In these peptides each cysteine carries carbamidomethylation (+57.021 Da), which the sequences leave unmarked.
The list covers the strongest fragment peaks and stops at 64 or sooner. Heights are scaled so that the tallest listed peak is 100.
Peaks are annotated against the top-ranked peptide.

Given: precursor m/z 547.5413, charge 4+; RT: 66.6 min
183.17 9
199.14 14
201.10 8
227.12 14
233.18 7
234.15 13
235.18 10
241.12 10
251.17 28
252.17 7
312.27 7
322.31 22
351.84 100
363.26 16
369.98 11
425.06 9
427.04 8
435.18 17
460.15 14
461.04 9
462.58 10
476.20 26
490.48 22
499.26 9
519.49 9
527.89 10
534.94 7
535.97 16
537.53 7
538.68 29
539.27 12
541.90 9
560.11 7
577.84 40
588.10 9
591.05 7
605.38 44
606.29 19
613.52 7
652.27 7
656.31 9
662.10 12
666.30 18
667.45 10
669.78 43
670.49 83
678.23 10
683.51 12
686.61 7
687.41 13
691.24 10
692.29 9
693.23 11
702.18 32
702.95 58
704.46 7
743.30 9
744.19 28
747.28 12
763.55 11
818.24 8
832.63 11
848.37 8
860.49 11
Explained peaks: y3 +SEK 363.26, y4 +I 476.20, y6 +PE 702.18, y6^2 351.84, y13^2 763.55, b2 +LH 251.17, b3 +A 322.31, b4 +I 435.18, b12^2 669.78, b13^2 +F 743.30, b2-18 233.18, y5 or b11^2 605.38
Proposed peptide: LHAIINPAHEIEFPEISEK
Posterior probability: 99%
Alternatives: none found
Elemental formula: C100H155N25O30; Theoretical neutral mass: 2186.1372 Da; Precursor error: -0.5 ppm; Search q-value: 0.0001; Protein match: Dual specificity protein kinase TTK (Ttk, P35761); Protein positions: 743-761; Protein's organism: Mus musculus; Measured neutral mass: 2186.136 Da; Residues the ladder does not order: L1-H2, I5-N6, P7-E12, P14-E15, S17-K19

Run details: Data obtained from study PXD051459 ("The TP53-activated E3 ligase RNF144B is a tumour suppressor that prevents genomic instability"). Derived from Mus musculus. The study asks which proteins the TP53 target E3 ubiquitin ligase RNF144B controls during suppression of transformation. Oncogene-expressing (E1A and HRas G12V) mouse embryonic fibroblasts carrying a control shRNA against Renilla luciferase or an shRNA against Rnf144b were compared by label-free steady-state proteomics in three biological replicates each. Conditions of this sample: material: oncogene-expressing (E1A, HRas G12V) mouse embryonic fibroblasts; genotype: control shRNA (Renilla); medium: DMEM with 10% FBS. Protease used: trypsin. Data were collected with HCD fragmentation on Orbitrap Eclipse. Fragments were measured at unit resolution, so match them within 0.5 m/z.